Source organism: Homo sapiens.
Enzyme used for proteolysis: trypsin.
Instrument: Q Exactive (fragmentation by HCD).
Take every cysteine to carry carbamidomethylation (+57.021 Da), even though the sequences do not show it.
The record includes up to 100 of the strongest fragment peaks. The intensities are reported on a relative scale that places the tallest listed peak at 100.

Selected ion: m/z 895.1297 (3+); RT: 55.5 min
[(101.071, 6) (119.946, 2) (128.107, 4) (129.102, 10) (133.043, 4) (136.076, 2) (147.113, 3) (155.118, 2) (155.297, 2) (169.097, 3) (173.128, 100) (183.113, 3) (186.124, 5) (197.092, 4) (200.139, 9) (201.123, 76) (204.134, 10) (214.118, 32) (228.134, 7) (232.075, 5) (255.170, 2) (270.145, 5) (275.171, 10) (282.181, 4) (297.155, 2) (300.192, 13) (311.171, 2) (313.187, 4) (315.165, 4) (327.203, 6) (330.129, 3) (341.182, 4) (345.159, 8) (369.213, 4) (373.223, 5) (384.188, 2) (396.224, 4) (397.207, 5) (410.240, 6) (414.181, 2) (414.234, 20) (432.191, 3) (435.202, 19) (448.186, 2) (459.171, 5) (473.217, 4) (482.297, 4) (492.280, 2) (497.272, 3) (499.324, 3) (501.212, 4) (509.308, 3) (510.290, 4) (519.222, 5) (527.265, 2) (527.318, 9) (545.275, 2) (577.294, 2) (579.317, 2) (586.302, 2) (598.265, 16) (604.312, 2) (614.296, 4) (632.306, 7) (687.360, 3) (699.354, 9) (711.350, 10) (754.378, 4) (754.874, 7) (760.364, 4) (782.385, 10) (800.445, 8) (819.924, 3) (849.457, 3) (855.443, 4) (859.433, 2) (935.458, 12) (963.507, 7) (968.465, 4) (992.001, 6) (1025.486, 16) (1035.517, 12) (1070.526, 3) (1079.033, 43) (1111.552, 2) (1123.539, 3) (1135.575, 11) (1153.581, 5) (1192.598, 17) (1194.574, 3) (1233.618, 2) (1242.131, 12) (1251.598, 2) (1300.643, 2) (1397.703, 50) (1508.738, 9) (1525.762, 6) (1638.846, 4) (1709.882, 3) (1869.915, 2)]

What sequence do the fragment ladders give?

The precursor at m/z 895.1297, charge 3+, has a neutral mass of 2682.367 Da.

Reading from the C-terminal end, the y series starts at water plus a proton (19.018):
y1 147.113: +128.095 = K
y2 204.134: +57.021 = G
y3 275.171: +71.037 = A
y4 435.202: +160.031 = C(+57.02)
y5 598.265: +163.063 = Y
y6 711.350: +113.085 = L/I
y7 782.385: +71.035 = A
y8 968.465: +186.080 = W
y9 1025.486: +57.021 = G
y10 1153.581: +128.095 = K
y11 1300.643: +147.062 = F
y12 1397.703: +97.060 = P
y13 1525.762: +128.059 = Q
y14 1638.846: +113.084 = L/I
y15 1709.882: +71.036 = A
y16 1869.915: +160.033 = C(+57.02)
Between the last y ion and the whole peptide (MH+): 813.46 = an unresolved gap

Starting from a proton (1.007), the b series reads from the N-terminus:
b2 201.123: +200.116 = a gap that fits L/I + S, or T + V (order open)
b3 300.192: +99.069 = V
b4 414.234: +114.042 = N
b5 527.318: +113.084 = L/I

b 527.318 plus y 1869.915 differs from the neutral mass plus two protons by 287.15 = a gap that fits M + R (order open)

Reading, N- to C-terminus: <200.116>VNL<287.15>CALQPFKGWALYCAGK (unresolved stretches are given as masses). Read L as L or I.

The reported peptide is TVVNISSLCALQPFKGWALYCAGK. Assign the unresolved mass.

200.116: TV, 200.116 by calculation
287.15: SSL, 287.148 by calculation
Its calculated mass is 2682.366 Da, and the precursor gives 2682.367.

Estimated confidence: firm, 99%
Fragment ions: 101.071 = imm(Q); 129.102 = y(1)-H2O; 133.043 = imm(C(cam)); 136.076 = imm(Y); 147.113 = y(1); 173.128 = a(2); 183.113 = b(2)-H2O; 186.124 = y(2)-H2O; 200.139 = int(NI-CO); 201.123 = b(2); 204.134 = y(2); 214.118 = int(VN); 228.134 = int(NI); 232.075 = int(CA); 275.171 = y(3); 282.181 = b(3)-H2O; 297.155 = int(NIS-H2O); 300.192 = b(3); 313.187 = int(VVN); 315.165 = int(NIS); 327.203 = int(VNI); 345.159 = int(LCA); 373.223 = int(PFK); 396.224 = b(4)-H2O; 397.207 = b(4)-NH3; 410.240 = int(ALQP); 414.234 = b(4); 432.191 = int(SLCA); 435.202 = y(4); 448.186 = int(SSLC); 473.217 = int(CALQ); 499.324 = a(5); 509.308 = b(5)-H2O; 510.290 = b(5)-NH3; 527.318 = b(5); 577.294 = y(10)(2+); 598.265 = y(5); 687.360 = int(PFKGWA); 699.354 = y(12)(2+); 711.350 = y(6); 754.874 = y(13)-NH3(2+); 782.385 = y(7); 819.924 = y(14)(2+); 849.457 = b(16)-H2O(2+); 855.443 = y(15)(2+); 935.458 = y(16)(2+); 968.465 = y(8); 992.001 = y(17)(2+); 1025.486 = y(9); 1035.517 = y(18)(2+); 1070.526 = y(19)-NH3(2+); 1079.033 = y(19)(2+); 1135.575 = y(20)(2+); 1153.581 = y(10); 1192.598 = y(21)(2+); 1233.618 = y(22)-NH3(2+); 1242.131 = y(22)(2+); 1300.643 = y(11); 1397.703 = y(12); 1508.738 = y(13)-NH3; 1525.762 = y(13); 1638.846 = y(14); 1709.882 = y(15); 1869.915 = y(16)